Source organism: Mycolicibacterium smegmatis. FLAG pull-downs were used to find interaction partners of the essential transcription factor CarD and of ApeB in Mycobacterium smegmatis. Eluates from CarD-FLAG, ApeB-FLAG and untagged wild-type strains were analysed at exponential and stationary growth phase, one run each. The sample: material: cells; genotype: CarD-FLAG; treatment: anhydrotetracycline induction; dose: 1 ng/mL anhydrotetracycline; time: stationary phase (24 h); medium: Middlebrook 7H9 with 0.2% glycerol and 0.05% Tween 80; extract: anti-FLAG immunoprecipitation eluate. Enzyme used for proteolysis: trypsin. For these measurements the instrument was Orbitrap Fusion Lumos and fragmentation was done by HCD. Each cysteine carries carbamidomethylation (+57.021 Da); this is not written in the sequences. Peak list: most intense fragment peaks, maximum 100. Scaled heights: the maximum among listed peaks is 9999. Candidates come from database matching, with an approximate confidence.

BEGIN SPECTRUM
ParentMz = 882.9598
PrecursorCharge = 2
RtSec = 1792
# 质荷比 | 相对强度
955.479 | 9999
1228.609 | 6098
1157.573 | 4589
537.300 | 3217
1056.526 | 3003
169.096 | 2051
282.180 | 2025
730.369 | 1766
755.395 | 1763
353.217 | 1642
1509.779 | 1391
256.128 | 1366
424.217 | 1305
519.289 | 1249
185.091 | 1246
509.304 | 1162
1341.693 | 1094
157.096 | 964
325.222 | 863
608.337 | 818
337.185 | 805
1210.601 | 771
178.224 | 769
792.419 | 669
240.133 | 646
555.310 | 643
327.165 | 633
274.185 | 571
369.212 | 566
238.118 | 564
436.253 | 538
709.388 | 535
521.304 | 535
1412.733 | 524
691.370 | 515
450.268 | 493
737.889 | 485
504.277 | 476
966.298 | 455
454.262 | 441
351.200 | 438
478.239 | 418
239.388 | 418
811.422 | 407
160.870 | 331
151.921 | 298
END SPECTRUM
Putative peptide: SPAPAIATTPQPETEVR
ID confidence: 0.99
Formula: C76H125N21O27 | Monoisotopic mass: 1763.9054 Da | Precursor mass error: -0.2 ppm | Intensity explained: 91% | Bonds covered: 11 of 16 | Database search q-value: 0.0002 | Protein: Cytosine/purine/uracil/thiamine/allantoin permease family protein (MSMEG_1683, A0QT21) | Residues: 455-471 | Order not shown by the fragments: S1-P2, P10-Q11, P12-E13, T14-E15, V16-R17
Fragment matches: a2 at 157.096, int PA at 169.096, b2 at 185.091, b3-H2O at 238.118, int APA at 240.133, b3 at 256.128, y2 at 274.185, int PAI at 282.180, int TPQ at 327.165, int PAPA at 337.185, int APAI at 353.217, b5 at 424.217, int PAPAI at 450.268, int PAIAT at 454.262, y8 2+ at 478.239, y4 at 504.277, a6 at 509.304, b6-H2O at 519.289, int PAPAIA at 521.304, b6 at 537.300, int PAIATT at 555.310, b7 at 608.337, b8-H2O at 691.370, b8 at 709.388, y6 at 730.369, y14 2+ at 755.395, b9-H2O at 792.419, y8 at 955.479, y9 at 1056.526, y10 at 1157.573, y11-H2O at 1210.601, y11 at 1228.609, y12 at 1341.693, y13 at 1412.733, y14 at 1509.779